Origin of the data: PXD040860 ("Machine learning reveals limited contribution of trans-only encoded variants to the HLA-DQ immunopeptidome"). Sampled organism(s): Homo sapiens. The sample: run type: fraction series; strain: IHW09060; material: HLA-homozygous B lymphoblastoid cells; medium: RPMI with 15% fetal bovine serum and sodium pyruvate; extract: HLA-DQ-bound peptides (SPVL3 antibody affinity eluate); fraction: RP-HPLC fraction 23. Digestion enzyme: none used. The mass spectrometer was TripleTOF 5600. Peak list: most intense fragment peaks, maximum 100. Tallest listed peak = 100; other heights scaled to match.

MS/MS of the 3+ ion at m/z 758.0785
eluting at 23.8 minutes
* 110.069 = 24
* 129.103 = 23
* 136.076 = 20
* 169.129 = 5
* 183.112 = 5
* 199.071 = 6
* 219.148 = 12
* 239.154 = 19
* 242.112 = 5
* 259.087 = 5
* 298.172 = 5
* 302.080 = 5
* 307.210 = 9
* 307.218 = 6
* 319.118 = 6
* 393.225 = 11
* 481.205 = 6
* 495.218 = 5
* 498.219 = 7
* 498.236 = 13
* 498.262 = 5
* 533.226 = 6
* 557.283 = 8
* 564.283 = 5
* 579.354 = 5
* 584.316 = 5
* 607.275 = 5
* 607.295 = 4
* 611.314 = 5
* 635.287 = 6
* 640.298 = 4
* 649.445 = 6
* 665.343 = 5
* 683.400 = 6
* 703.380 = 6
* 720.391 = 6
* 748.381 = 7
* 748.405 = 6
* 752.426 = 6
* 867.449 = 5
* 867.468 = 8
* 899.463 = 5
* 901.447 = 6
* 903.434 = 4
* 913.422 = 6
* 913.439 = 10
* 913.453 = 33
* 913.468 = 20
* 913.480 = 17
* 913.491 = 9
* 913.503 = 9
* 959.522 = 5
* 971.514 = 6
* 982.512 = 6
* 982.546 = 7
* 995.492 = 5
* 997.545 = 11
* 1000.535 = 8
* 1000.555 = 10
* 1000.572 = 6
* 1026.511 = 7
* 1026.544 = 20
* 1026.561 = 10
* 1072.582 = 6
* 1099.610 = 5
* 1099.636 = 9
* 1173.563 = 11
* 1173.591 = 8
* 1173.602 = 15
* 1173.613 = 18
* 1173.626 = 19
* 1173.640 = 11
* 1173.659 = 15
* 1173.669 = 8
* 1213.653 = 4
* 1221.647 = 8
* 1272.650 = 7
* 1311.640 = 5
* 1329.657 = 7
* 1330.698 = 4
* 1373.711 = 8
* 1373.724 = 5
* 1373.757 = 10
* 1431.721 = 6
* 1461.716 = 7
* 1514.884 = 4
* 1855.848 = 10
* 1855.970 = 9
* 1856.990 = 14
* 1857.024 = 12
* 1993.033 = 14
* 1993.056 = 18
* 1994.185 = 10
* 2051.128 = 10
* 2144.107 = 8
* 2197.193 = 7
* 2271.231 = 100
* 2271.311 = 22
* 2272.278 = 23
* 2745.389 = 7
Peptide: KPVTTGVSETVFLPREDHLF
Posterior probability: 90%
Alternatives: none
Modifications: none
Molecular formula: C104H162N26O31
Monoisotopic mass: 2271.1899 Da
Explained intensity: 19%
Bonds covered: 9 of 19
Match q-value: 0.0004
Neutral mass: 2271.214 Da
Order taken from the database: P2-V7, S8-E9, P14-D17, L19-F20
Fragment assignments: {"imm(H)": 110.069, "b_3-H2O": 307.210, "b_7": 683.400, "b_14-NH3++": 720.391, "b_8-H2O": 752.426, "b_9": 899.463, "y_7": 913.453, "b_10-H2O": 982.512, "b_18++": 997.545, "b_10": 1000.535, "y_8": 1026.544, "y_19++": 1072.582, "b_11": 1099.610, "y_9": 1173.602, "y_10": 1272.650, "y_11": 1373.724, "b_17": 1856.990, "y_19": 2144.107}